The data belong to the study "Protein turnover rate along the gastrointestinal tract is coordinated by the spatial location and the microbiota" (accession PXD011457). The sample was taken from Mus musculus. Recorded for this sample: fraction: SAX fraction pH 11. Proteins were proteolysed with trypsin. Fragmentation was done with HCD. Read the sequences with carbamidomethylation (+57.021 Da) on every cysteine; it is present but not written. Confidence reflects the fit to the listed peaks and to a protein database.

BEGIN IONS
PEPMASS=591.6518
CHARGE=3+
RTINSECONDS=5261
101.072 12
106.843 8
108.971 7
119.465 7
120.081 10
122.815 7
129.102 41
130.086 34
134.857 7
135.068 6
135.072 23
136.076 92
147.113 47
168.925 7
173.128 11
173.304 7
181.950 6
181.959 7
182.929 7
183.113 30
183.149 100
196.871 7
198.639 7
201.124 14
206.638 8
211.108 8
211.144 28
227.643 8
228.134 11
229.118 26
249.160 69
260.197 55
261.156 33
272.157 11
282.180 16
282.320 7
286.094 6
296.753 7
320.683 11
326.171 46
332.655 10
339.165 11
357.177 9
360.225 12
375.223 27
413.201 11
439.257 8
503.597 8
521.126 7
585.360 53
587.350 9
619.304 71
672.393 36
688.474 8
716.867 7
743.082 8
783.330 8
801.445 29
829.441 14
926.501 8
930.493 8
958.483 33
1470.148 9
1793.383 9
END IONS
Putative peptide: TVRMMPIEVEVQVNK
Match confidence: 0.99
Modified residues: none | Formula: C76H133N21O23S2 | Observed mass: 1771.934 Da | Residues whose order the peaks leave open: T1-V2, R3-M5, P6-I7, V9-E10, V11-Q12
Annotated peaks:
Q immonium	101.072
y1-18	129.102
y1-17	130.086
y1	147.113
a2	173.128
b2-18	183.113
b2	201.124
y2	261.156
int. EVQ-18	339.165
int. EVQ	357.177
y3	360.225
int. PIEV	439.257
y5	587.350
b5	619.304
a7	801.445
b7	829.441
y8-18	926.501
a8	930.493
b8	958.483